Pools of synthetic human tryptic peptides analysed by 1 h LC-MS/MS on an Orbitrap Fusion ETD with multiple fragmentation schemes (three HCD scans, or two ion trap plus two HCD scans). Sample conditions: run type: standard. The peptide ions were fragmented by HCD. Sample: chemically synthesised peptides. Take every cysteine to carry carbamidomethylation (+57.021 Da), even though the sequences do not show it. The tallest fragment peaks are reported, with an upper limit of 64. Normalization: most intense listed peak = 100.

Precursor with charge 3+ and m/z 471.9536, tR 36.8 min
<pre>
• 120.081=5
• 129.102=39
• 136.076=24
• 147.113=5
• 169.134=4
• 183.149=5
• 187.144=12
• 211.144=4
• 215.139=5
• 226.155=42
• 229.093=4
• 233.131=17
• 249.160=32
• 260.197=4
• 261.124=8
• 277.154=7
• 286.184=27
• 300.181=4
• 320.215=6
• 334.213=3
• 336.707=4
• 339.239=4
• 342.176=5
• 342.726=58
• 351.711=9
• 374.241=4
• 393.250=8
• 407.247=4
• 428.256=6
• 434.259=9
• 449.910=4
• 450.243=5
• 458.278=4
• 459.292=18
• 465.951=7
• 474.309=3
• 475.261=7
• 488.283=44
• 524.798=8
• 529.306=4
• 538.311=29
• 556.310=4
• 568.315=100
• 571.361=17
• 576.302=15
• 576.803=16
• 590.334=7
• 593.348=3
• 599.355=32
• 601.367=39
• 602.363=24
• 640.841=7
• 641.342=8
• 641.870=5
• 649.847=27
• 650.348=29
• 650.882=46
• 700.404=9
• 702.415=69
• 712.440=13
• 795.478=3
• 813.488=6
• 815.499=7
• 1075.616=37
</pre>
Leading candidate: LPKPYITINNLK - 99%
Modifications: none; Molecular formula: C67H112N16O17; Calculated mass: 1412.8391 Da; Precursor error: -0.1 ppm; Bond coverage: 10 of 11; Neutral mass: 1412.839 Da
Labelled peaks: 147.11: y1, 260.20: y2, 374.24: y3, 488.28: y4, 601.37: y5, 702.42: y6, 351.71: y6(2+), 815.50: y7, 1075.62: y9, 538.31: y9(2+), 602.36: y10(2+), 650.88: y11(2+), 434.26: y11(3+), 211.14: b2, 339.24: b3, 599.36: b5, 300.18: b5(2+), 712.44: b6, 813.49: b7, 407.25: b7(2+), 129.10: y1-H2O, 529.31: y9-H2O(2+), 593.35: y10-H2O(2+), 795.48: b7-H2O, 183.15: a2, 571.36: a5, 465.95: parent-H2O(3+), 187.14: internal IT-CO, 215.14: internal IT, 226.16: internal PK, 229.09: internal NN, 249.16: internal YI-CO, 261.12: internal PY, 277.15: internal YI, 342.18: internal INN, 700.40: internal PKPYIT, 136.08: imm(Y)